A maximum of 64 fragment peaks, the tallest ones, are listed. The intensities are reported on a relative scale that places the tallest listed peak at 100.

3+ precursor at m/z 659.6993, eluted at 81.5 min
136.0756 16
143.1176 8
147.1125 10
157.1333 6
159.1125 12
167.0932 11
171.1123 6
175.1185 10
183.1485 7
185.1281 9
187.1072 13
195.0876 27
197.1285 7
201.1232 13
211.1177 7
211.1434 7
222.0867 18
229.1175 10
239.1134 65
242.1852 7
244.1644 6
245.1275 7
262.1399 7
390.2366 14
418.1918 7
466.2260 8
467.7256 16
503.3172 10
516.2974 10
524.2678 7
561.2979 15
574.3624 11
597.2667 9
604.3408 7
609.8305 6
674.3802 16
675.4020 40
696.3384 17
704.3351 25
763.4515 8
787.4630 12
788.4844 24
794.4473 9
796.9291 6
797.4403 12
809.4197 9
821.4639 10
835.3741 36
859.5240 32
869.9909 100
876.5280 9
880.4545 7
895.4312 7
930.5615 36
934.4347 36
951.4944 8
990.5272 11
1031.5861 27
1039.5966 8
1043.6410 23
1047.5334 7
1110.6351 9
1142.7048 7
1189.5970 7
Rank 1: THPPAAEMVLAAITALKDK, high, 99%
Monoisotopic mass: 1976.0765 Da | Precursor error: -0.2 ppm | Bond coverage: 13 of 18 | Observed mass: 1976.076 Da
Annotation: 147.1125 [y1], 157.1333 [int. LA-28], 185.1281 [int. LA], 187.1072 [y3-17^2+], 211.1177 [a2], 239.1134 [b2], 242.1852 [int. LK], 262.1399 [y2], 390.2366 [y3], 418.1918 [b8^2+], 466.2260 [int. PPAAE], 467.7256 [b9^2+], 503.3172 [y4], 524.2678 [b10^2+], 597.2667 [int. PPAAEM], 675.4020 [y6], 704.3351 [b7], 788.4844 [y7], 821.4639 [y16^2+], 835.3741 [b8], 859.5240 [y8], 869.9909 [y17^2+], 930.5615 [y9], 934.4347 [b9], 1043.6410 [y10], 1047.5334 [b10], 1142.7048 [y11], 1189.5970 [b12]

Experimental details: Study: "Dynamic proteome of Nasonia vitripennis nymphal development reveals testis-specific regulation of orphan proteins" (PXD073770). The sample material stems from Nasonia vitripennis. Digestion of the proteins employed trypsin. Tandem mass spectra were obtained on Q Exactive HF.